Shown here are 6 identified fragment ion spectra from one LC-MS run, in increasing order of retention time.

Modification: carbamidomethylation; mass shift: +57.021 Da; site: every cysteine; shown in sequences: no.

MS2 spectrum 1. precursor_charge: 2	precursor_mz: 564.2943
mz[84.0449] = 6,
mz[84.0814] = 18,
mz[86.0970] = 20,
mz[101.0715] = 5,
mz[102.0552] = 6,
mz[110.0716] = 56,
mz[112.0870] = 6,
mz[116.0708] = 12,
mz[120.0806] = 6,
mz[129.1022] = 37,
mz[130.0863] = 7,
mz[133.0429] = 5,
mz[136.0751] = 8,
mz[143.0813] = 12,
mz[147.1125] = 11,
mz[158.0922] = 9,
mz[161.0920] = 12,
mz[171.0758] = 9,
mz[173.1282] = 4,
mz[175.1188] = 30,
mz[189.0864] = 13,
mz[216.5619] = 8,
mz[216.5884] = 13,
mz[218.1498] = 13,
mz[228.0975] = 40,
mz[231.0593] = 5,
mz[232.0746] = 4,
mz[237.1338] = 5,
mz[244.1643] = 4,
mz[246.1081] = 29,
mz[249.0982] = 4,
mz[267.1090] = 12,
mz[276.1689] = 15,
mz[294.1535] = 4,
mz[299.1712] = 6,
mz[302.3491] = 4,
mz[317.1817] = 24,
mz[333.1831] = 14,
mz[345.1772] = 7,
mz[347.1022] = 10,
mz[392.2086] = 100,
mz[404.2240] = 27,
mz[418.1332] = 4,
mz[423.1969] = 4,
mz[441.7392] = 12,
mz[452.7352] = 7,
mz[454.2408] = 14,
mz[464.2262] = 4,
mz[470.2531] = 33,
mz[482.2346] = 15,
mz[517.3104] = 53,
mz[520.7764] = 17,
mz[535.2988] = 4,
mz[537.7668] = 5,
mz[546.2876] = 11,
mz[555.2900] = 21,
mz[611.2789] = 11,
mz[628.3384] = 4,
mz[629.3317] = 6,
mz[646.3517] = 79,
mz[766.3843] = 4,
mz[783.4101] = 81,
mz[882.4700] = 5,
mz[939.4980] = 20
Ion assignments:
  147.1125 y1 +K
  517.3104 y4 +VRD
  646.3517 y5 +E
  482.2346 b4
  611.2789 b5 +E
  129.1022 y1-H2O
  130.0863 y1-NH3
  628.3384 y5-H2O
  629.3317 y5-NH3
  464.2262 b4-H2O
  454.2408 a4
  555.2900 parent-H2O++
  345.1772 internal-SKE
  84.0449 imm E-H2O
  84.0814 imm K-NH3
  102.0552 imm E
  110.0716 imm H
  112.0870 imm R-NH3
Proposed sequence: HSKEEVRDK
Match probability: 90%
PTMs: none
Calculated mass: 1126.5731 Da
Backbone bonds with an ion: 3 of 8
Order taken from the database: H1-E4, V6-D8

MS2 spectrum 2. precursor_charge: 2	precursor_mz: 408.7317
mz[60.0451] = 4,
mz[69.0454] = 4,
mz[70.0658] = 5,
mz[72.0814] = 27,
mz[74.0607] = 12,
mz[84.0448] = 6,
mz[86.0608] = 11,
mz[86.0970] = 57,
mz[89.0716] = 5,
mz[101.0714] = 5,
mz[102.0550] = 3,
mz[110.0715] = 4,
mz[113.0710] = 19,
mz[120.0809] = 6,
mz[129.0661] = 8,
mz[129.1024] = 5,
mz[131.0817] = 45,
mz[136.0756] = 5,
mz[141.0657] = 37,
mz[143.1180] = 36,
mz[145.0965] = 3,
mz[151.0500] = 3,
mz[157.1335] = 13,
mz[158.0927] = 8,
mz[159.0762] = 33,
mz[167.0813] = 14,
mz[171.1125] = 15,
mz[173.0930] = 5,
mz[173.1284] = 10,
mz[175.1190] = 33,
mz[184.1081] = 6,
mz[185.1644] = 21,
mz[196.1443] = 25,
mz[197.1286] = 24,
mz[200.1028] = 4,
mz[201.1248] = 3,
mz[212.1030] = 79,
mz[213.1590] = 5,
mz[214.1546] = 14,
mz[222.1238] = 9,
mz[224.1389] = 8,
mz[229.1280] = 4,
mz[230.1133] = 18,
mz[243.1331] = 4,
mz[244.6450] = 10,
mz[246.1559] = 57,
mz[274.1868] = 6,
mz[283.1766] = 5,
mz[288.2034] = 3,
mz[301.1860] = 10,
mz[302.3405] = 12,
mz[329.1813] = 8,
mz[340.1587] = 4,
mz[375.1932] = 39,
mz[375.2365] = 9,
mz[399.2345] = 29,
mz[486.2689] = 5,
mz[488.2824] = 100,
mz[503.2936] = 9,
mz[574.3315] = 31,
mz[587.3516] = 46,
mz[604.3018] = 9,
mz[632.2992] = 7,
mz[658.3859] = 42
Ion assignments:
  175.1190 y1 +R
  246.1559 y2 +A
  488.2824 y4 +IE
  244.6450 y4++
  587.3516 y5 +V
  658.3859 y6 +A
  159.0762 b2 +GT
  230.1133 b3 +A
  329.1813 b4 +V
  158.0927 y1-NH3
  229.1280 y2-NH3
  141.0657 b2-H2O
  212.1030 b3-H2O
  131.0817 a2
  301.1860 a4
  143.1180 internal-AV-CO
  145.0965 internal-TA-CO
  171.1125 internal-AV
  173.0930 internal-TA
  185.1644 internal-VI-CO
  213.1590 internal-VI
  243.1331 internal-IE
  72.0814 imm V
  74.0607 imm T
  84.0448 imm E-H2O
  86.0970 imm L/I
  102.0550 imm E
Proposed sequence: GTAVIEAR
Match probability: 99%
PTMs: none
Calculated mass: 815.4501 Da
Backbone bonds with an ion: 5 of 7
Order taken from the database: G1-T2, I5-E6

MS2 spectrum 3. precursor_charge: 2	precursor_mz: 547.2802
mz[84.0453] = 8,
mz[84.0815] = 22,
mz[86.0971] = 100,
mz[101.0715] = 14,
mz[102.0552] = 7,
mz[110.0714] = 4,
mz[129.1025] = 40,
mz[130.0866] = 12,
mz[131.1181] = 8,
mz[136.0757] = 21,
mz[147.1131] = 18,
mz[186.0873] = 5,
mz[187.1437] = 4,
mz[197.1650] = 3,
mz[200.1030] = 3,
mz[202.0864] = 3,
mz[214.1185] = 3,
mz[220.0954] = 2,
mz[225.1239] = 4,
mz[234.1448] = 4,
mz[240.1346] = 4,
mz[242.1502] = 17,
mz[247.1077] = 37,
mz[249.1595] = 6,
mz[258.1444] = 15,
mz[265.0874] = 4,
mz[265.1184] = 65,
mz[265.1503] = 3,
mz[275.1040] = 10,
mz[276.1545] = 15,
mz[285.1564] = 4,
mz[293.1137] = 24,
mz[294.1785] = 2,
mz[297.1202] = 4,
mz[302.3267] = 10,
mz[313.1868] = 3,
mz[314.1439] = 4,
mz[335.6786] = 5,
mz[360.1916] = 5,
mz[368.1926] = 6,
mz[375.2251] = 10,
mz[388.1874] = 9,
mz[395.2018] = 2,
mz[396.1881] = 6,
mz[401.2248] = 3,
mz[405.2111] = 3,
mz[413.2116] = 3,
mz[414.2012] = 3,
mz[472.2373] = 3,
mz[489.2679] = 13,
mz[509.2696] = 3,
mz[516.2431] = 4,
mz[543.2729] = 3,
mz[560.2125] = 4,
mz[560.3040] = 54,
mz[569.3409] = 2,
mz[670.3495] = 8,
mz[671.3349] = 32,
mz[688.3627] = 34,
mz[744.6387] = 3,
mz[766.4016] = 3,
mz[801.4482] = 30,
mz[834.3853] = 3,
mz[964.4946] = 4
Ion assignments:
  147.1131 y1 +K
  276.1545 y2 +E
  375.2251 y3 +V
  489.2679 y4 +N
  560.3040 y5 +A
  688.3627 y6 +Q
  801.4482 y7 +L
  401.2248 y7++
  293.1137 b2 +EY
  129.1025 y1-H2O
  130.0866 y1-NH3
  258.1444 y2-H2O
  472.2373 y4-NH3
  543.2729 y5-NH3
  670.3495 y6-H2O
  671.3349 y6-NH3
  335.6786 y6-H2O++
  275.1040 b2-H2O
  388.1874 b3-H2O
  516.2431 b4-H2O
  102.0552 a1
  265.1184 a2
  186.0873 internal-AN
  200.1030 internal-QA
  214.1185 internal-NV
  242.1502 internal-LQ
  285.1564 internal-ANV
  313.1868 internal-LQA
  314.1439 internal-QAN
  405.2111 internal-YLQ
  413.2116 internal-QANV
  414.2012 internal-ANVE
  84.0453 imm E-H2O
  84.0815 imm K-NH3
  86.0971 imm L/I
  101.0715 imm Q
  136.0757 imm Y
Proposed sequence: EYLQANVEK
Match probability: 99%
PTMs: none
Calculated mass: 1092.5451 Da
Backbone bonds with an ion: 7 of 8
Order taken from the database: E1-Y2

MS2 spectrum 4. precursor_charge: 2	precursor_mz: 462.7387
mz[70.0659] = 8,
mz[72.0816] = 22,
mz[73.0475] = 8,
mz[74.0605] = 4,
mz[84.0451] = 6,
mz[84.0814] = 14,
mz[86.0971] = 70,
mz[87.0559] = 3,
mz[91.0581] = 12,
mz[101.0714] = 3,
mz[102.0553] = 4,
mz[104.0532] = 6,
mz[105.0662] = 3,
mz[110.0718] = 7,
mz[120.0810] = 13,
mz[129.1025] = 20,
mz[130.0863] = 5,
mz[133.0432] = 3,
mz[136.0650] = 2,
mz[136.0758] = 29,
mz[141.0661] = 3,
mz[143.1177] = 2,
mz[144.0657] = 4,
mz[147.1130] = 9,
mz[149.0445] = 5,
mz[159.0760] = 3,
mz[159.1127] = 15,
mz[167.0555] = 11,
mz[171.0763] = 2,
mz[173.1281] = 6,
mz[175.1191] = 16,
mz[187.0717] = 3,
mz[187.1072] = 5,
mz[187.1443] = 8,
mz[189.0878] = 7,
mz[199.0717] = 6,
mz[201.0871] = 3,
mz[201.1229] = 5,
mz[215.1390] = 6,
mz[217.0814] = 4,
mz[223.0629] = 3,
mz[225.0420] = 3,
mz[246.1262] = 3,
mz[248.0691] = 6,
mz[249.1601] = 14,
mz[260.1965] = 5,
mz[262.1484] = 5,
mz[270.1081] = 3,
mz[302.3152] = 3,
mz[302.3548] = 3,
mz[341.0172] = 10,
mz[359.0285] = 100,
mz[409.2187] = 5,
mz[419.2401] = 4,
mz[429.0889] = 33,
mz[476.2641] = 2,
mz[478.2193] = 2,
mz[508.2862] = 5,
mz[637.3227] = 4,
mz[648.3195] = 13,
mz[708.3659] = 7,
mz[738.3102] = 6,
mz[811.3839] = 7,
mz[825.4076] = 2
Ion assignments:
  147.1130 y1 +K
  260.1965 y2 +L
  648.3195 y6
  811.3839 y7 +Y
  129.1025 y1-H2O
  130.0863 y1-NH3
  249.1601 a2
  84.0451 imm E-H2O
  84.0814 imm K-NH3
  86.0971 imm L/I
  102.0553 imm E
  136.0758 imm Y
Proposed sequence: IYGDSELK
Match probability: 99%
PTMs: none
Calculated mass: 923.4600 Da
Backbone bonds with an ion: 4 of 7
Order taken from the database: G3-E6

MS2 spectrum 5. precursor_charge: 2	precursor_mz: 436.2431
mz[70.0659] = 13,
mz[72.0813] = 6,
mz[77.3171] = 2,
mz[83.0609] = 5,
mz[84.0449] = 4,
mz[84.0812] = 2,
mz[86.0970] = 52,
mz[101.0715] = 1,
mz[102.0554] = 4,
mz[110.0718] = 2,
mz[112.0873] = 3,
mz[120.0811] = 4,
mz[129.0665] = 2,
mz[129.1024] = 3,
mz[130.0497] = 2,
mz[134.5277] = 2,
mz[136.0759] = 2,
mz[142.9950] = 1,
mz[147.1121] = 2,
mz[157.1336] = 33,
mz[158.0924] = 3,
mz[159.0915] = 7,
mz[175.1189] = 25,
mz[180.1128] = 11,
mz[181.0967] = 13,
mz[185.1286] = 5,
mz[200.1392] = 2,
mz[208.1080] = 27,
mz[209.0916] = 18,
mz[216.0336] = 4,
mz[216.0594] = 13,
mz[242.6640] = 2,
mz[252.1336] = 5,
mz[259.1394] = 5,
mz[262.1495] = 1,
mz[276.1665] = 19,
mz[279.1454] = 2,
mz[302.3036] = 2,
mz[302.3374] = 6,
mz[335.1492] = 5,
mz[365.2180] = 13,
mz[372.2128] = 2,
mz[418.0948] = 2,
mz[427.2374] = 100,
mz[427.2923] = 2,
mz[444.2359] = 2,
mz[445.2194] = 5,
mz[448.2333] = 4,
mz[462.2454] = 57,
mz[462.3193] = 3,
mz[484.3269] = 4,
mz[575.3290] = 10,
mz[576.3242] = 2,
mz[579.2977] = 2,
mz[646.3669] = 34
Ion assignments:
  175.1189 y1 +R
  276.1665 y2 +T
  462.2454 y3 +W
  575.3290 y4 +I
  646.3669 y5 +A
  372.2128 y6++ +P
  158.0924 y1-NH3
  259.1394 y2-NH3
  444.2359 y3-H2O
  445.2194 y3-NH3
  208.1080 b2-H2O
  209.0916 b2-NH3
  279.1454 b3-H2O
  579.2977 b5-NH3
  101.0715 a1
  427.2374 parent-H2O++
  157.1336 internal-AI-CO
  185.1286 internal-AI
  70.0659 imm P
  84.0449 imm Q-NH3
  86.0970 imm L/I
  112.0873 imm R-NH3
  159.0915 imm W
Proposed sequence: QPAIWTR
Match probability: 99%
PTMs: none
Calculated mass: 870.4712 Da
Backbone bonds with an ion: 6 of 6
Order taken from the database: none

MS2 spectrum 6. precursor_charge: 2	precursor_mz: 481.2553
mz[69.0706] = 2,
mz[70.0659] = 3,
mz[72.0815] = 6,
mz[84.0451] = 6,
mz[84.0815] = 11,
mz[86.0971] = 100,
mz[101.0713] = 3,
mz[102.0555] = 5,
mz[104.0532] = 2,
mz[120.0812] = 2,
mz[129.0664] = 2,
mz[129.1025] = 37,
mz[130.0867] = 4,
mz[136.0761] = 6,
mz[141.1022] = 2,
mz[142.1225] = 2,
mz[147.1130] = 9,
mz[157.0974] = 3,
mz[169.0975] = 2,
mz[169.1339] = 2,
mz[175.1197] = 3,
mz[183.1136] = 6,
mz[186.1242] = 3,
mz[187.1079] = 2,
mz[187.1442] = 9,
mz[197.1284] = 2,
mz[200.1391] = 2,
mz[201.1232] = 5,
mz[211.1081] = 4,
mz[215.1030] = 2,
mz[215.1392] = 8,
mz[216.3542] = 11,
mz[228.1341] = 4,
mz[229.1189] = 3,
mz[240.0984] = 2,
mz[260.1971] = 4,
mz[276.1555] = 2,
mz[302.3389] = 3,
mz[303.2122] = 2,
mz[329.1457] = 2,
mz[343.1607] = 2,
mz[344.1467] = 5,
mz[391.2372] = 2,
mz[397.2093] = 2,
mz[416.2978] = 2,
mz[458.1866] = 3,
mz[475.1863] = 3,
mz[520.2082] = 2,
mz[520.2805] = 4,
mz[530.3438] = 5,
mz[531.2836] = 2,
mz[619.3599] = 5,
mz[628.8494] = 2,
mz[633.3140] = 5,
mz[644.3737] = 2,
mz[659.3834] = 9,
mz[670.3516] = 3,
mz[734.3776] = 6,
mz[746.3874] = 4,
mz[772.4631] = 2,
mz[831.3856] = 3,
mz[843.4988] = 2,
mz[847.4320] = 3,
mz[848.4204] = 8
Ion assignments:
  147.1130 y1 +K
  260.1971 y2 +I
  391.2372 y3 +M
  520.2805 y4 +E
  734.3776 y6 +DV
  848.4204 y7 +N
  228.1341 b2 +LN
  343.1607 b3 +D
  129.1025 y1-H2O
  130.0867 y1-NH3
  831.3856 y7-NH3
  211.1081 b2-NH3
  200.1391 a2
  187.1079 internal-DV-CO
  201.1232 internal-VE-CO
  215.1030 internal-DV
  229.1189 internal-VE
  329.1457 internal-NDV
  344.1467 internal-DVE
  458.1866 internal-NDVE
  475.1863 internal-DVEM
  72.0815 imm V
  84.0451 imm E-H2O
  84.0815 imm K-NH3
  86.0971 imm L/I
  102.0555 imm E
  104.0532 imm M
Proposed sequence: LNDVEMIK
Match probability: 99%
PTMs: none
Calculated mass: 960.4950 Da
Backbone bonds with an ion: 7 of 7
Order taken from the database: none
Looks chimeric with: GKGVEQALENIRK (3+), giving b2 186.1242, y2 303.2122, y3 416.2978, y4 530.3438, y5 659.3834, b7 670.3516, y6 772.4631

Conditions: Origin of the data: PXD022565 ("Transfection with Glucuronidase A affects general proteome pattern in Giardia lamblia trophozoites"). The specimen is from Giardia duodenalis assemblage B. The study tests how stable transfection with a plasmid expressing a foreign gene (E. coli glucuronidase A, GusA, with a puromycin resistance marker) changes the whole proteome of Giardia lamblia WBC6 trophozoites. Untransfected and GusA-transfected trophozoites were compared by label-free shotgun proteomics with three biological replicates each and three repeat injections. Sample conditions: strain: WBC6; material: trophozoites; genotype: wild type (untransfected); medium: modified TYI-S-33. The enzyme used for digestion was trypsin. Note that the data were acquired on Q Exactive HF with HCD fragmentation.